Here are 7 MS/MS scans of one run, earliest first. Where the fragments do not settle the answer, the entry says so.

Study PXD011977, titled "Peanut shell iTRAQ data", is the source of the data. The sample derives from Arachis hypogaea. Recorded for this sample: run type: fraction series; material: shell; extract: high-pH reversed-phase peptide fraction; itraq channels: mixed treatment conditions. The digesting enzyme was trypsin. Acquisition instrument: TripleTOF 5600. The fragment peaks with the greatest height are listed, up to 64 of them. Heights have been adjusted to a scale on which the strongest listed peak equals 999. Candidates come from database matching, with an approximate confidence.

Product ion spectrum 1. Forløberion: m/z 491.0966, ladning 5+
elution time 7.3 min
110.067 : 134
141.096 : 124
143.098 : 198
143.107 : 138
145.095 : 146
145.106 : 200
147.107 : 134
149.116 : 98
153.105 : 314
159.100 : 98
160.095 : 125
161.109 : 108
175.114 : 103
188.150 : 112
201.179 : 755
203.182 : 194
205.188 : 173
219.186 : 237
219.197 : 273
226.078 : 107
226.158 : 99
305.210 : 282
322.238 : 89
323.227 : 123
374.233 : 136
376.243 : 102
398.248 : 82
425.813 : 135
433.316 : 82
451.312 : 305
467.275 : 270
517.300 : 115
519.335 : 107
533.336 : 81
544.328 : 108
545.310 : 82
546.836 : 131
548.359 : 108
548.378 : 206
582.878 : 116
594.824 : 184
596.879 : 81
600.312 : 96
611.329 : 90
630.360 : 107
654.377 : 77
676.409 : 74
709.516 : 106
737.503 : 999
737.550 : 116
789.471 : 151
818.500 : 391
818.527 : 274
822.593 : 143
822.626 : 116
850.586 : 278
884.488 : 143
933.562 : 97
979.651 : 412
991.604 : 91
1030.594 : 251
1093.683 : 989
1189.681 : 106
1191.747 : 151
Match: [iTRAQ8plex]-K[iTRAQ8plex]IENVATGPN[Deamidated]NRPK[iTRAQ8plex]
Estimated confidence: more likely than not, 80%
Next best: [iTRAQ8plex]-K[iTRAQ8plex]IENVATGPNN[Deamidated]RPK[iTRAQ8plex] (less likely, 15%)
Same sequence; the site is what is uncertain.
Annotation for the first candidate: 226.16: y1(2+), 305.21: tag ion, 451.31: y1, 467.28: y5(2+), 548.38: y2, 594.82: y8(2+), 596.88: b5(2+), 630.36: y9(2+), 709.52: a1, 737.50: b1, 818.53: y4, 822.59: a2, 850.59: b2, 979.65: b3, 1030.59: y6, 1093.68: b4

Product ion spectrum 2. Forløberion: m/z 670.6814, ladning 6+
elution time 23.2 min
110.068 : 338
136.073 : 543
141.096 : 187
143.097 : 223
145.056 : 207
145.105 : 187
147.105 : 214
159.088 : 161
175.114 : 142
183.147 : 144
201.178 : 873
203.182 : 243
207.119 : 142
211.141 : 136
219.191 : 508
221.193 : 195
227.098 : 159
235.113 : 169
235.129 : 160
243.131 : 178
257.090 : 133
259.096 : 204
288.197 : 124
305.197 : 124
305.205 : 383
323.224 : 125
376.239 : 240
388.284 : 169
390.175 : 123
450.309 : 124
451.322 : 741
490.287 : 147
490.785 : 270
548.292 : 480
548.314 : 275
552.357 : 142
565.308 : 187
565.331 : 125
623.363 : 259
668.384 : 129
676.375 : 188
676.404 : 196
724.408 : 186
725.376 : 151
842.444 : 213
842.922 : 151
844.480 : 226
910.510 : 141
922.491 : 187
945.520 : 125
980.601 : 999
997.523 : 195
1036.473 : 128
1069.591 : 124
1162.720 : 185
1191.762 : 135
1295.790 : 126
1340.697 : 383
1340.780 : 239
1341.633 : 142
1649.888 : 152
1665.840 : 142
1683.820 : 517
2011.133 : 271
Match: [iTRAQ8plex]-AGDK[iTRAQ8plex]PLSGSGN[Deamidated]GSGSIELVPHN[Deamidated]TVHSWTGDK[iTRAQ8plex]
Estimated confidence: less likely, 30%
Next best: [iTRAQ8plex]-AGDK[iTRAQ8plex]PLSGSGNGSGSIELVPHN[Deamidated]TVHSWTGDK[iTRAQ8plex] picked at isotope +1 (less likely, 15%); [iTRAQ8plex]-AGDK[iTRAQ8plex]PLSGSGN[Deamidated]GSGSIELVPHNTVHSWTGDK[iTRAQ8plex] picked at isotope +1 (less likely, 10%)
Deamidation and a 13C precursor both add about 1 Da.
Annotation for the first candidate: 110.07: immonium H, 451.32: y1, 548.29: b3, 623.36: y3, 724.41: y4, 725.38: y10(2+), 910.51: y5, 980.60: b4, 997.52: y6, 1665.84: y12-H2O, 1683.82: y12

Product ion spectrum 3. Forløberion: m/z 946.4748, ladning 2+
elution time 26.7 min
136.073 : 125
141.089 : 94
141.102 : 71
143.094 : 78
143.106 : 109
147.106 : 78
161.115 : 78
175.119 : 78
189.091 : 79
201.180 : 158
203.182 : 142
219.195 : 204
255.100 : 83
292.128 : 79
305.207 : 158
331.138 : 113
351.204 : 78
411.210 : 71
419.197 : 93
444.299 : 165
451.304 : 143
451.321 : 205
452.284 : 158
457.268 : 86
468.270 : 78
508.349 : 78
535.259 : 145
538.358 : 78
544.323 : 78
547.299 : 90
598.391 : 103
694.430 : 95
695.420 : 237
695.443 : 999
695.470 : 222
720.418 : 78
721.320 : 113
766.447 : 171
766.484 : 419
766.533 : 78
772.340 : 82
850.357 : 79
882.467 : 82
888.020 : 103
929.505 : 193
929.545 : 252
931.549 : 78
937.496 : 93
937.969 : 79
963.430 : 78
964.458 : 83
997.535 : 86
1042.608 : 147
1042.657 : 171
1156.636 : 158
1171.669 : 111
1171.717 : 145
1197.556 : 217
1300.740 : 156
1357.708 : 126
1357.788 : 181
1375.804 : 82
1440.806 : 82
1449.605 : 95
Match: VGSYQGEEIYAPFK[iTRAQ8plex]
Estimated confidence: almost certain, 99%
Backbone bonds with an ion: 9 of 13
Annotation: 136.07: immonium Y, 451.32: y1, 535.26: b5, 598.39: y2, 695.44: y3, 721.32: b7, 766.48: y4, 850.36: b8, 929.55: y5, 937.50: precursor-H2O(2+), 937.97: precursor-NH3(2+), 963.43: b9, 1042.61: y6, 1171.67: y7, 1197.56: b11, 1300.74: y8, 1357.71: y9

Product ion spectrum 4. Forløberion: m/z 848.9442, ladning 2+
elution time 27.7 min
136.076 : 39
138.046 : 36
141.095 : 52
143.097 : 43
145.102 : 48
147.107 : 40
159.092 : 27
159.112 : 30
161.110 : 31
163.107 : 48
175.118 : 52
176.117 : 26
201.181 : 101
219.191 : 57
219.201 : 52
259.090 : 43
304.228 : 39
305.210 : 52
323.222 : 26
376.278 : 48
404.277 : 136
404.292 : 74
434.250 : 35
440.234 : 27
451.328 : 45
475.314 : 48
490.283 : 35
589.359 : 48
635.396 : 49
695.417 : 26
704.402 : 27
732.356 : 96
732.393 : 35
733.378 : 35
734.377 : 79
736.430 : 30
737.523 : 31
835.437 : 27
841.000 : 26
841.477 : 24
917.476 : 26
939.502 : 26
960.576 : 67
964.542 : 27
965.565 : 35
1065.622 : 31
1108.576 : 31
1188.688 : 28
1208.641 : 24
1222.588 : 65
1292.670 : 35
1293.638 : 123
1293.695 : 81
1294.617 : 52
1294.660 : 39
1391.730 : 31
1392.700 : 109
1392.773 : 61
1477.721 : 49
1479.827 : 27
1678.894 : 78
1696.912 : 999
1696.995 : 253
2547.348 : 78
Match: [iTRAQ8plex]-VANFIDNESQVR picked at isotope +1
Estimated confidence: highly likely, 85%
Backbone bonds with an ion: 7 of 11
Annotation: 175.12: y1, 305.21: tag ion, 404.28: b1, 475.31: b2, 589.36: b3, 732.36: y6, 736.43: b4, 964.54: b6, 1294.66: b9

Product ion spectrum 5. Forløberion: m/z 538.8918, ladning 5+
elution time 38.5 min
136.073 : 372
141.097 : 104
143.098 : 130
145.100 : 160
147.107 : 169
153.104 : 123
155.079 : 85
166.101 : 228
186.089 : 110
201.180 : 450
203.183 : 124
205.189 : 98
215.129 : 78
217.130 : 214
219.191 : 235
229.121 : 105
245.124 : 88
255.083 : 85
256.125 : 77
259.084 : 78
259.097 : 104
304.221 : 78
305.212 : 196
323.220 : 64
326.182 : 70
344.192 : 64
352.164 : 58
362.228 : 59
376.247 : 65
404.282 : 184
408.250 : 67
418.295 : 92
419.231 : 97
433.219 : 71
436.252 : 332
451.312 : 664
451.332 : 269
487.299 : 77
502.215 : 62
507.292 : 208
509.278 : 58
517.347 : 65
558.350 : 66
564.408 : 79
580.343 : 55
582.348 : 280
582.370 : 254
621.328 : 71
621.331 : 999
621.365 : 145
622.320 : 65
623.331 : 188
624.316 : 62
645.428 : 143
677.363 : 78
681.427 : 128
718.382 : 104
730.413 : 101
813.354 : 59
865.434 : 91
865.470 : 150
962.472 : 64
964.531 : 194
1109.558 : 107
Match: [iTRAQ8plex]-MANPFVIGSGPPGTNYTVMK[iTRAQ8plex] picked at isotope +1
Estimated confidence: more likely than not, 75%
Next best: [iTRAQ8plex]-MANPFVIGSGPPGTN[Deamidated]YTVMK[iTRAQ8plex] (less likely, 10%)
Deamidation and a 13C precursor both add about 1 Da.
Annotation for the first candidate: 136.07: immonium Y, 305.21: tag ion, 436.25: b1, 451.31: y1, 507.29: b2, 582.35: y2, 621.33: b3, 681.43: y3, 718.38: b4, 865.47: b5, 964.53: b6

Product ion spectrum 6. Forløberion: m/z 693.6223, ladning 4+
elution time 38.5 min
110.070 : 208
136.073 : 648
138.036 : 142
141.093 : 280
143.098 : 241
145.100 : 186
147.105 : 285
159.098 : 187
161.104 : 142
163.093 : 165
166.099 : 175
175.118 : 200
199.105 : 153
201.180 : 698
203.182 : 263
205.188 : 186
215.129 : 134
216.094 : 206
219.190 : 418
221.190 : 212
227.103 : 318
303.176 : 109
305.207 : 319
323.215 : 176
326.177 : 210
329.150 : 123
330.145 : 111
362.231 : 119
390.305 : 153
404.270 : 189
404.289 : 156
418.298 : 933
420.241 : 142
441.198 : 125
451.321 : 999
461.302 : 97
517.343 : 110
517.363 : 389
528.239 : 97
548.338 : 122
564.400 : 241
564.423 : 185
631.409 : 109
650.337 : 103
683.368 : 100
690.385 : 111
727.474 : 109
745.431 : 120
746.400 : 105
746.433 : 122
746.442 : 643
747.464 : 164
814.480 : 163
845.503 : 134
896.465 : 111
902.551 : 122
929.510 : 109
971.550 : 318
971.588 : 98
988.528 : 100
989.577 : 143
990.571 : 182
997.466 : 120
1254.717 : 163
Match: [iTRAQ8plex]-LVNDVGSVVNTDPEVN[Deamidated]SYLK[iTRAQ8plex]
Estimated confidence: about even, 55%
Next best: [iTRAQ8plex]-LVNDVGSVVNTDPEVNSYLK[iTRAQ8plex] picked at isotope +1 (less likely, 15%); [iTRAQ8plex]-LVNDVGSVVN[Deamidated]TDPEVNSYLK[iTRAQ8plex] (less likely, 15%)
Annotation for the first candidate: 136.07: immonium Y, 390.31: a1, 418.30: b1, 441.20: int DPEV, 451.32: y1, 517.36: b2, 564.40: y2, 631.41: b3, 727.47: y3, 746.43: b4, 845.50: b5, 929.51: y5, 971.55: b7-H2O

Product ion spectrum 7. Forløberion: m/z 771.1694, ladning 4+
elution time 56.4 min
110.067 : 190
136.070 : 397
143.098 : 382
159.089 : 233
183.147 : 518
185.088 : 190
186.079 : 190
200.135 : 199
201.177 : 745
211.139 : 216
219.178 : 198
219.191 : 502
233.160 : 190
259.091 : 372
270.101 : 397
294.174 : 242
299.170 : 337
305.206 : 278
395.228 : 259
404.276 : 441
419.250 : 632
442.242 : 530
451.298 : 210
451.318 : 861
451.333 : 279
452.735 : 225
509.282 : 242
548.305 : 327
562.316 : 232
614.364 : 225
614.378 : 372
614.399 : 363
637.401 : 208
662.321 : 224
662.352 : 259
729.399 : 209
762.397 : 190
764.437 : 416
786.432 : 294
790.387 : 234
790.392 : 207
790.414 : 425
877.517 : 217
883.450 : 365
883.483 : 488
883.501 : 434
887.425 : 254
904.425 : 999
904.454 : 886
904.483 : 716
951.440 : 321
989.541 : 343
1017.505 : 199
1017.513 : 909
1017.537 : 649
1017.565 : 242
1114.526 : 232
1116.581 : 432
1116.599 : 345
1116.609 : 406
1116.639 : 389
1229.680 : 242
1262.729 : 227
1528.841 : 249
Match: [iTRAQ8plex]-VSWSLTGNILAVADGNNNVTLWK[iTRAQ8plex] picked at isotope +1
Estimated confidence: less likely, 30%
Next best: [iTRAQ8plex]-VSWSLTGNILAVADGN[Deamidated]NNVTLWK[iTRAQ8plex] (less likely, 15%); [iTRAQ8plex]-VSWSLTGNILAVADGNN[Deamidated]NVTLWK[iTRAQ8plex] (less likely, 15%); [iTRAQ8plex]-VSWSLTGNILAVADGNNN[Deamidated]VTLWK[iTRAQ8plex] (less likely, 15%)
Deamidation and a 13C precursor both add about 1 Da.
Annotation for the first candidate: 404.28: b1, 451.32: y1, 637.40: y2, 764.44: b4, 877.52: b5, 1017.57: b7-H2O, 1262.73: b9, 1528.84: b12-NH3